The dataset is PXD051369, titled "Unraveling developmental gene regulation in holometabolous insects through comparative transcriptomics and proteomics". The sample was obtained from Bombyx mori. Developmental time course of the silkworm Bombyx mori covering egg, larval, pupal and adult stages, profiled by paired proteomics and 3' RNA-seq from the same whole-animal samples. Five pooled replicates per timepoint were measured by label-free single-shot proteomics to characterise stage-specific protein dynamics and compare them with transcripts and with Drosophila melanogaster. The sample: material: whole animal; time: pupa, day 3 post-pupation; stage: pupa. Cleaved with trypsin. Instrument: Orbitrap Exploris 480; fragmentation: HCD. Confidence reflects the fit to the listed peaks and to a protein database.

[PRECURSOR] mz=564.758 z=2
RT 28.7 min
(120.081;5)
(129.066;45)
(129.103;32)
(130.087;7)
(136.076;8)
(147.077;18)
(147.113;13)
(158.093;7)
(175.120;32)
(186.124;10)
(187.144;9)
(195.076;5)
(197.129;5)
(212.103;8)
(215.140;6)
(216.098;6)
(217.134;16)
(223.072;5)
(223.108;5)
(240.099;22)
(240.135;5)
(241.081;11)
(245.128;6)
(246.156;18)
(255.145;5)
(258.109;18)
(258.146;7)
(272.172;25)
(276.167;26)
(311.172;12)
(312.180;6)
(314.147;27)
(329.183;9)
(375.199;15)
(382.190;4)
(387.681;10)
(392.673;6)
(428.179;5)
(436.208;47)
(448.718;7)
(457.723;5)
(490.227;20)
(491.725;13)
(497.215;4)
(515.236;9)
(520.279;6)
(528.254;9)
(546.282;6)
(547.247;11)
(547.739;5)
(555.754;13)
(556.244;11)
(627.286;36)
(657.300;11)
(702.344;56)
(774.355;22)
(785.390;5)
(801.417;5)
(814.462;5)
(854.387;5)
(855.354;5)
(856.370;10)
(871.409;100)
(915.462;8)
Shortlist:
- EQPFHDEAR [very strong, 99%]
Molecular formula: C48H69N15O17
Backbone bonds with an ion: 7 of 8
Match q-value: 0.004
Precursor neutral mass: 1127.501 Da
Order not shown by the fragments: E1-Q2
Ions assigned: {"y1": 175.120, "y2": 246.156, "y3": 375.199, "y4": 490.227, "y5": 627.286, "y5++": 314.147, "y6": 774.355, "y6++": 387.681, "y7": 871.409, "y7++": 436.208, "b2": 258.109, "y1-NH3": 158.093, "y7-NH3": 854.387, "y8-NH3++": 491.725, "b2-H2O": 240.099, "b2-NH3": 241.081, "precursor-H2O++": 555.754, "precursor-NH3++": 556.244, "internal-PF-CO": 217.134, "internal-PF": 245.128, "internal-PFH": 382.190, "internal-PFHD": 497.215, "immonium F": 120.081}